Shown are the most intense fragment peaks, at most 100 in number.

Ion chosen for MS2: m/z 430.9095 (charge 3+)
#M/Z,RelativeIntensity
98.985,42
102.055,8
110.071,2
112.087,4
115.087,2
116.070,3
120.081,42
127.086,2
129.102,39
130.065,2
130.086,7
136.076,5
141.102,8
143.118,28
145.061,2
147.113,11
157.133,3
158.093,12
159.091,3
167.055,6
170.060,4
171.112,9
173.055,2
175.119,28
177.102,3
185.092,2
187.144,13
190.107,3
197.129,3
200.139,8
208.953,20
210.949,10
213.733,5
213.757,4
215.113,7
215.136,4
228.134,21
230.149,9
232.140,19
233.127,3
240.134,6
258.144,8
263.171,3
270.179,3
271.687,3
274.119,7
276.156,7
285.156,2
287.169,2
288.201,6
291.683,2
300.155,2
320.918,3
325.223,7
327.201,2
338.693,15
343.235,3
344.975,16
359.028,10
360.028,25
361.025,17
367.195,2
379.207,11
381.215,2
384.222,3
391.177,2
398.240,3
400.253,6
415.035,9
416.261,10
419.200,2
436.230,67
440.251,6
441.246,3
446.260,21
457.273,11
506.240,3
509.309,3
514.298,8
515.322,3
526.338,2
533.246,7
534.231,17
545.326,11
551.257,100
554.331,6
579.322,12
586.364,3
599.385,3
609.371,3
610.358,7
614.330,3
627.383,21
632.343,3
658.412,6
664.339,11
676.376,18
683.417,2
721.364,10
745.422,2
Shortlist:
  TKINIGIN[Deamidated]GFGR (firm, 99%)
Modified residues: deamidation on N8
Molecular formula: C57H95N17O17
Precursor mass error: -1.9 ppm
Explained intensity: 49%
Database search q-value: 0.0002
Precursor neutral mass: 1289.707 Da
Matched peaks: imm. R-NH3 = 112.09, imm. F = 120.08, int. IG-CO = 143.12, int. N[Deamidated]G-CO = 145.06, y1-NH3 = 158.09, int. IG = 171.11, int. N[Deamidated]G = 173.06, y1 = 175.12, y3^2 = 190.11, int. IN-CO = 200.14, y2-NH3 = 215.11, int. IN = 228.13, b2 = 230.15, y2 = 232.14, int. NIG = 285.16, b3-H2O = 325.22, b3 = 343.24, y3 = 379.21, int. INIG = 398.24, y4-NH3 = 419.20, y4 = 436.23, b4-NH3 = 440.25, b4 = 457.27, y5-NH3 = 534.23, y5 = 551.26, a6 = 599.39, b6-H2O = 609.37, b6-NH3 = 610.36, b6 = 627.38, y6 = 664.34, y7 = 721.36

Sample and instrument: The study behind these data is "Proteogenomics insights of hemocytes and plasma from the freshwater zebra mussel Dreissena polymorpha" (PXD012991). The biological material was derived from Dreissena polymorpha. The proteins had been digested by trypsin. Measurements were performed with Q Exactive as the instrument.